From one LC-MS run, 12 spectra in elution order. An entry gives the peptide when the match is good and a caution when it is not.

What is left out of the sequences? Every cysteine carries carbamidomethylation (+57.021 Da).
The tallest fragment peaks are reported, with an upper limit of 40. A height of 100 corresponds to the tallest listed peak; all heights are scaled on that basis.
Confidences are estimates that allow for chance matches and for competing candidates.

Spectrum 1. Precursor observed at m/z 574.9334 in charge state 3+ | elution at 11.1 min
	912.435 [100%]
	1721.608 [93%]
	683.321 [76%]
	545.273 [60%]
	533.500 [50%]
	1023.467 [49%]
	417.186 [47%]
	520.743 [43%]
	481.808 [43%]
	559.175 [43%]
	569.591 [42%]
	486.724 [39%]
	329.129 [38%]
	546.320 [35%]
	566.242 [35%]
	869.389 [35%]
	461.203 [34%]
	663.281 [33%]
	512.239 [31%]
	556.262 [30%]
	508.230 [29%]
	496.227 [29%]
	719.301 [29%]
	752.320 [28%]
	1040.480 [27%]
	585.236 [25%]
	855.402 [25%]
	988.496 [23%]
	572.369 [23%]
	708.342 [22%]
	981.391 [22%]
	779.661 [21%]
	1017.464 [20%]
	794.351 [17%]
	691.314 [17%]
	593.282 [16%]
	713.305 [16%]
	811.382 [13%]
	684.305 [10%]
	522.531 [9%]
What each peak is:
- 508.230: b10²⁺
- 512.239: y8-NH3²⁺
- 520.743: y8²⁺
- 545.273: y4
- 566.242: b6-H2O
- 683.321: b7
- 691.314: y5-NH3
- 708.342: y5
- 794.351: b8-NH3
- 811.382: b8
- 855.402: y6
- 912.435: y7
- 1023.467: y8-NH3
- 1040.480: y8
Best candidate: SHSASNVQGFYQNQR
Estimated confidence: high
Intensity explained: 40%
Bonds covered: 5 of 14

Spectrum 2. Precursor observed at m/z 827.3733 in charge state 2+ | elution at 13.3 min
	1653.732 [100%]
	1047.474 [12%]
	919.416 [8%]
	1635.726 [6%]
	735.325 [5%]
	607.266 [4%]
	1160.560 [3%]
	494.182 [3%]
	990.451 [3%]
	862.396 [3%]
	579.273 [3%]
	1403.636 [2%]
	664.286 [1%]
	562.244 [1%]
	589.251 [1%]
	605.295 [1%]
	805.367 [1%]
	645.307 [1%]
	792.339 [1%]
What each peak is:
- 494.182: b5
- 579.273: a6
- 589.251: b6-H2O
- 605.295: y7
- 607.266: b6
- 664.286: b7
- 735.325: b8
- 792.339: b9
- 805.367: y9
- 862.396: y10
- 919.416: y11
- 990.451: y12
- 1047.474: y13
- 1160.560: y14
- 1403.636: y17
- 1653.732: parent
Best candidate: YSDGALGAGGAESSGAAGR
Estimated confidence: high
Intensity explained: 95%
Bonds covered: 8 of 18

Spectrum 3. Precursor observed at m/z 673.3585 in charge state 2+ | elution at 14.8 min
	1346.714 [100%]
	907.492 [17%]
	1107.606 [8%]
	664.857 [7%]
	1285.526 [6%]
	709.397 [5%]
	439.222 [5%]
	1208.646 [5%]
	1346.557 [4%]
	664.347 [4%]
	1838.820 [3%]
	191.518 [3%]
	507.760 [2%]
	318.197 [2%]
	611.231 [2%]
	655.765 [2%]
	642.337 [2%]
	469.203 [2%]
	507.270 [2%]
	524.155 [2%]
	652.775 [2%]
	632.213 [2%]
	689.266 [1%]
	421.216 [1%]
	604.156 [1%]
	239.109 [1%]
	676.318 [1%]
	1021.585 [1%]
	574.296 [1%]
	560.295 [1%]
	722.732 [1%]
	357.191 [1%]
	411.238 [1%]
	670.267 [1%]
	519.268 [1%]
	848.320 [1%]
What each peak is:
- 239.109: b2
- 421.216: b4-H2O
- 439.222: b4
- 664.347: parent-H2O²⁺
- 664.857: parent-NH3²⁺
- 709.397: y7
- 907.492: y9
- 1107.606: y11
- 1208.646: y12
Best candidate: HTSLPTPPAAPTR
Estimated confidence: high
Intensity explained: 26%
Bonds covered: 4 of 12

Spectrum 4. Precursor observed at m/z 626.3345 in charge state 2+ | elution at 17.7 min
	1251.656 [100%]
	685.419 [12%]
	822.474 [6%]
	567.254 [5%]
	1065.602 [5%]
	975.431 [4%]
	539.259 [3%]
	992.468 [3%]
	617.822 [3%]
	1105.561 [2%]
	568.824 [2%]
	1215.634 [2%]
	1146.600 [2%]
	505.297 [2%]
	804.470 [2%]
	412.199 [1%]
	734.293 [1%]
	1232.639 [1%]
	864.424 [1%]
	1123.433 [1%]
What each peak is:
- 539.259: a6
- 567.254: b6
- 568.824: y12²⁺
- 617.822: parent-NH3²⁺
- 685.419: y7
- 804.470: y8-H2O
- 822.474: y8
- 864.424: b9
- 992.468: b11
- 1065.602: y11
- 1105.561: b12
Best candidate: DAGSVHPSLAGIK
Estimated confidence: very high
Intensity explained: 28%
Bonds covered: 7 of 12

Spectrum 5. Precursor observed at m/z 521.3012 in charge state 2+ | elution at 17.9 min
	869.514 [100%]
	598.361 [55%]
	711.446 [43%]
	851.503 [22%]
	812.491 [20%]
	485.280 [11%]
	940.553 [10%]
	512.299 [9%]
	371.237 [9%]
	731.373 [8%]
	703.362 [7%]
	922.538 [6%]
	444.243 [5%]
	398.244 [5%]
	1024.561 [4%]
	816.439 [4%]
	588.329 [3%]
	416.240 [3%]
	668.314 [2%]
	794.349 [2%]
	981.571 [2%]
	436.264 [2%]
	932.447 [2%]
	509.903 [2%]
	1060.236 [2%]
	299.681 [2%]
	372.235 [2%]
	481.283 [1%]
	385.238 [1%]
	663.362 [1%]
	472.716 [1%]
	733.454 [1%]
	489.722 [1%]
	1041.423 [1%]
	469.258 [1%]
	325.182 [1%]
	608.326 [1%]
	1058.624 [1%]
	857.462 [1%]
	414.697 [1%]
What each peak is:
- 299.681: y5²⁺
- 325.182: internal INP
- 371.237: y3
- 444.243: b5
- 485.280: y4
- 512.299: parent-H2O²⁺
- 598.361: y5
- 711.446: y6
- 812.491: y7
- 851.503: y8-H2O
- 869.514: y8
- 922.538: y9-H2O
- 940.553: y9
Best candidate: TAGTIINPVR
Estimated confidence: very high
Intensity explained: 82%
Bonds covered: 7 of 9

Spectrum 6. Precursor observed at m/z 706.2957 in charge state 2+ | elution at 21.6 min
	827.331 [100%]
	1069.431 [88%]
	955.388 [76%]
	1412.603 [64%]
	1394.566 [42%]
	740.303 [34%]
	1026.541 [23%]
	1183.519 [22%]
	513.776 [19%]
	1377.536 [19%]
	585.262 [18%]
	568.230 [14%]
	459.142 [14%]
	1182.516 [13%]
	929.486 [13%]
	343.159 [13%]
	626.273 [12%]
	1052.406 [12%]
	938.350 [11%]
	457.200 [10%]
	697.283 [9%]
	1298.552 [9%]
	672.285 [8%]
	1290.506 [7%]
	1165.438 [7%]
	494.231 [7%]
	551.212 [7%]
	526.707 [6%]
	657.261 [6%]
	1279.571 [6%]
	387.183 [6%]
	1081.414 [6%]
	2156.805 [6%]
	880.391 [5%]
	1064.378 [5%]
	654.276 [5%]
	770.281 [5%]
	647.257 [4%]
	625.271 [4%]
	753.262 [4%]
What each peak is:
- 343.159: b3
- 457.200: b4
- 494.231: y4
- 526.707: y9-NH3²⁺
- 568.230: b5-NH3
- 585.262: b5
- 625.271: y5
- 654.276: b6-H2O
- 672.285: b6
- 697.283: parent-H2O²⁺
- 740.303: y6
- 770.281: b7-NH3
- 827.331: y7
- 938.350: y8-NH3
- 955.388: y8
- 1052.406: y9-NH3
- 1069.431: y9
- 1182.516: y10
Best candidate: NDLNQSDMFDGR
Estimated confidence: very high
Intensity explained: 59%
Bonds covered: 7 of 11

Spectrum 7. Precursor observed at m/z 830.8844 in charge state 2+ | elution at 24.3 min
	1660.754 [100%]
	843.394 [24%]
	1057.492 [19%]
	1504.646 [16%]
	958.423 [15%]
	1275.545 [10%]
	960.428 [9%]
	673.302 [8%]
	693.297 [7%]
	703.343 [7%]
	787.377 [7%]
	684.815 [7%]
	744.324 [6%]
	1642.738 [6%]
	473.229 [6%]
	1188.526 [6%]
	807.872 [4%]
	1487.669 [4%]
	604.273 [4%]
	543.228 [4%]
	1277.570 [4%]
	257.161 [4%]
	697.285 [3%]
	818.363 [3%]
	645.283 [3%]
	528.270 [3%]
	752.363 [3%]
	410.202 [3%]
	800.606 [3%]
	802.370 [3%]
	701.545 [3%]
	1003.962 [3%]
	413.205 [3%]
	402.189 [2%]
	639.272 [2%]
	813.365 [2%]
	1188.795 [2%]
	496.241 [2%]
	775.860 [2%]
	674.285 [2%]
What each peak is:
- 413.205: y7-H2O²⁺
- 473.229: b5
- 604.273: b6
- 673.302: y5
- 693.297: y12-H2O²⁺
- 703.343: b7
- 744.324: y13-NH3²⁺
- 802.370: y14²⁺
- 818.363: b8
- 843.394: y7
- 958.423: y8
- 1057.492: y9
- 1188.526: y10
- 1275.545: y11
- 1504.646: y13
- 1660.754: parent
Best candidate: GVTQSMVDGLEMEHK
Estimated confidence: high
Intensity explained: 73%
Bonds covered: 8 of 14

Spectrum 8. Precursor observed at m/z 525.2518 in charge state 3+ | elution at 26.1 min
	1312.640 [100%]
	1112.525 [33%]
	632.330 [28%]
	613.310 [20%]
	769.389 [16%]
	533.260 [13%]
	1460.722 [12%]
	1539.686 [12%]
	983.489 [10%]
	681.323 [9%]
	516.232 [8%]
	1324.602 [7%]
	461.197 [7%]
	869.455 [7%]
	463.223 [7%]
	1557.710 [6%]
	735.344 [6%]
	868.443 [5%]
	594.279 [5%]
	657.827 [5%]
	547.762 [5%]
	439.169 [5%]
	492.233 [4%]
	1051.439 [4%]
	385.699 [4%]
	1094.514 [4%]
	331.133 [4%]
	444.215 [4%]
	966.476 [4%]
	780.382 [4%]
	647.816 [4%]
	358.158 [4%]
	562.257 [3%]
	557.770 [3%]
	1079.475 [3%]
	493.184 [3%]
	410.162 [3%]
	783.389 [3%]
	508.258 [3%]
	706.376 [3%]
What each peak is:
- 331.133: b3-H2O
- 358.158: internal LED
- 444.215: y4-H2O
- 516.232: y5-NH3
- 533.260: y5
- 547.762: b10-H2O²⁺
- 613.310: y11²⁺
- 632.330: y6
- 647.816: y12-H2O²⁺
- 769.389: y7
- 868.443: y8
- 983.489: y9
- 1094.514: b10-H2O
- 1112.525: b10
- 1312.640: y12
Best candidate: NFSLEDVHVAGTER
Estimated confidence: very high
Intensity explained: 66%
Bonds covered: 8 of 13

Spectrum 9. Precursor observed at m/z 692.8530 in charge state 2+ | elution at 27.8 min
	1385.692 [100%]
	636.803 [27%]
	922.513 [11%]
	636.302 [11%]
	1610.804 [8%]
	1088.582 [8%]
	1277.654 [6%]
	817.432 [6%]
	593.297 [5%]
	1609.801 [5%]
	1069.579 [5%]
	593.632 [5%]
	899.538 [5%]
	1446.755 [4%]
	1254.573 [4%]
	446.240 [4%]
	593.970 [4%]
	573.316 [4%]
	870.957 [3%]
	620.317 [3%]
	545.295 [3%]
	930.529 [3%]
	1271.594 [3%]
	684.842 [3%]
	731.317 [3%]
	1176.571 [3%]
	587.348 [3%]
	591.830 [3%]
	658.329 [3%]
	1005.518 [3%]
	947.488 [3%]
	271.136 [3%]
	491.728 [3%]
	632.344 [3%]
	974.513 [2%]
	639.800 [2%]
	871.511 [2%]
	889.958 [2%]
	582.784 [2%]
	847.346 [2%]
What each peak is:
- 636.302: y11²⁺
- 1254.573: y11-NH3
- 1271.594: y11
Best candidate: IPSNYCGLYGLK
Estimated confidence: low

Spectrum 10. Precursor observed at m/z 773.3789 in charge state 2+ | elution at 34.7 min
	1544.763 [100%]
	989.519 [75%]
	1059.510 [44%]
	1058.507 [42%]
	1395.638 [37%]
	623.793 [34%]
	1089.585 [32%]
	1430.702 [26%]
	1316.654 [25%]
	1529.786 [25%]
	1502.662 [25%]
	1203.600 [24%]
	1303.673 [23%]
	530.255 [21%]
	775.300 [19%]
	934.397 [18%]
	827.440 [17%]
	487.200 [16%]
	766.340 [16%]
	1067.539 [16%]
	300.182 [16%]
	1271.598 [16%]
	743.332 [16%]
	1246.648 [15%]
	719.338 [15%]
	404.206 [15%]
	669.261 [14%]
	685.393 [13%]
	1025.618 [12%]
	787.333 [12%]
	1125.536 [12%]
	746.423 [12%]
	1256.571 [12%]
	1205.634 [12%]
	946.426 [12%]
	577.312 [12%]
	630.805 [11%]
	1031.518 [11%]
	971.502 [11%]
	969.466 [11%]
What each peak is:
- 404.206: y4
- 669.261: b6-NH3
- 787.333: b7
- 971.502: y9-H2O
- 989.519: y9
- 1125.536: b10-NH3
- 1203.600: y11
Best candidate: NEVDVETLLEGAEK
Estimated confidence: high
Intensity explained: 18%
Bonds covered: 4 of 13

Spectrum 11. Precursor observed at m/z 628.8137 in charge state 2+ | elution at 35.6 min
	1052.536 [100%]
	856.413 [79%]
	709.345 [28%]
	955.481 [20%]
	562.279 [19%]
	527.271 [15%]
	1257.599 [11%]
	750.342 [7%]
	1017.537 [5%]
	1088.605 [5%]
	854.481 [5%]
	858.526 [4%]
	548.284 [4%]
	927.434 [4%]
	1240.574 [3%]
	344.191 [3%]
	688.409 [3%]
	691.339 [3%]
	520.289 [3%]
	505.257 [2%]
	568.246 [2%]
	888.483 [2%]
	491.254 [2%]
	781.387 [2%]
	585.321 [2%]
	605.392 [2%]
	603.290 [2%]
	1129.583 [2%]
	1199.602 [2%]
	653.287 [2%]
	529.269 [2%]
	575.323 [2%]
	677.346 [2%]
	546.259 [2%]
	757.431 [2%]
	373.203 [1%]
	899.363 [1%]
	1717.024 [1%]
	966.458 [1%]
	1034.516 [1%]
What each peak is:
- 505.257: y5
- 520.289: a5
- 548.284: b5
- 562.279: y6
- 677.346: b6-H2O
- 691.339: y7-H2O
- 709.345: y7
- 856.413: y8
- 955.481: y9
- 1034.516: y10-H2O
- 1052.536: y10
- 1199.602: y11
Best candidate: GFPVFFGSDVGK
Estimated confidence: very high
Intensity explained: 74%
Bonds covered: 7 of 11

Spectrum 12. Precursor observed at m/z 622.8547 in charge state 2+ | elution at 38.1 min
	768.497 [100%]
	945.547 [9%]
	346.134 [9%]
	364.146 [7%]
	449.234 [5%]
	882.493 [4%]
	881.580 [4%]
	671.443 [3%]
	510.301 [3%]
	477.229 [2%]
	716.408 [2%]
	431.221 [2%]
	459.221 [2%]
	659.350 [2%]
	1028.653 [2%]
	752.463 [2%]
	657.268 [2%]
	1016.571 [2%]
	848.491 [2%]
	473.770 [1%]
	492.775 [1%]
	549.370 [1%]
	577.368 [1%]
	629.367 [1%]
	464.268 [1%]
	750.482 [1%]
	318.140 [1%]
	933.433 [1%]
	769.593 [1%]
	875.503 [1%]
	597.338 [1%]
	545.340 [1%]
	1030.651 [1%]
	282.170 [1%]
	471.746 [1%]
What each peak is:
- 346.134: b3-H2O
- 364.146: b3
- 459.221: b4-H2O
- 477.229: b4
- 671.443: y6
- 768.497: y7
- 881.580: y8
- 1028.653: y9
Best candidate: ESFIPAINLLK
Estimated confidence: high
Intensity explained: 70%
Bonds covered: 4 of 10

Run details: The sample was prepared from Periconia digitata. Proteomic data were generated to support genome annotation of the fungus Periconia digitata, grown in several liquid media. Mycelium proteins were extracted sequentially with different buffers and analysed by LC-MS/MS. Conditions of this sample: strain: Y3 (CNCM I-4278); material: mycelium. The protein sample was treated with trypsin for digestion. Data acquired on timsTOF Pro.